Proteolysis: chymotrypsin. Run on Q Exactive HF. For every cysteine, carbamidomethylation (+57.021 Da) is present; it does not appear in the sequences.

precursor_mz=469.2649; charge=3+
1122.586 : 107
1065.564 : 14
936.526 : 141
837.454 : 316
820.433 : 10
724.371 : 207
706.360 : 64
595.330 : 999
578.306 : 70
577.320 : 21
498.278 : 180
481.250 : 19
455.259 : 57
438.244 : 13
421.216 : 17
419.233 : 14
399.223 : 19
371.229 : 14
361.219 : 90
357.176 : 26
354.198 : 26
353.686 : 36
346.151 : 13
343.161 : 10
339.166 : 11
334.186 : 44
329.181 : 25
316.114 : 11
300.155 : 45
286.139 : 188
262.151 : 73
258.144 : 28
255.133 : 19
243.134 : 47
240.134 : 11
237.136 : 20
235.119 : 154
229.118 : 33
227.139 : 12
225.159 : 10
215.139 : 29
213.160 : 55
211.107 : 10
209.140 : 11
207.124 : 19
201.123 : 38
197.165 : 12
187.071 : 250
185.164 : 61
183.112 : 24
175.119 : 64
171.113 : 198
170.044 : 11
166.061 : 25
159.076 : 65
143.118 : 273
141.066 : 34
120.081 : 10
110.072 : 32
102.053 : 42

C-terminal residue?
It is arginine (R).

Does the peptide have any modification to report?
None.

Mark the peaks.
102.053 (imm(E)), 110.072 (imm(H)), 143.118 (a2), 159.076 (internal GE-CO), 171.113 (b2), 175.119 (y1), 185.164 (internal VL-CO), 187.071 (internal GE), 201.123 (internal EV-CO), 207.124 (internal PH-CO), 209.140 (internal HV-CO), 211.107 (internal EV-H2O), 213.160 (internal VL), 215.139 (internal LE-CO), 229.118 (internal EV), 235.119 (internal PH), 237.136 (internal HV), 243.134 (internal LE), 262.151 (y2), 286.139 (internal GEV), 300.155 (internal IGE), 334.186 (internal PHV), 353.686 (y6-H2O++), 357.176 (internal GIGE), 361.219 (y3), 399.223 (internal IGEV), 419.233 (y7++), 421.216 (internal PHVS), 481.250 (y4-NH3), 498.278 (y4), 577.320 (y5-H2O), 578.306 (y5-NH3), 595.330 (y5), 706.360 (y6-H2O), 724.371 (y6), 820.433 (y7-NH3), 837.454 (y7), 936.526 (y8), 1065.564 (y9), 1122.586 (y10)

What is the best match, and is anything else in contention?
IGIGEVLEPHVSR
Probability: 0.99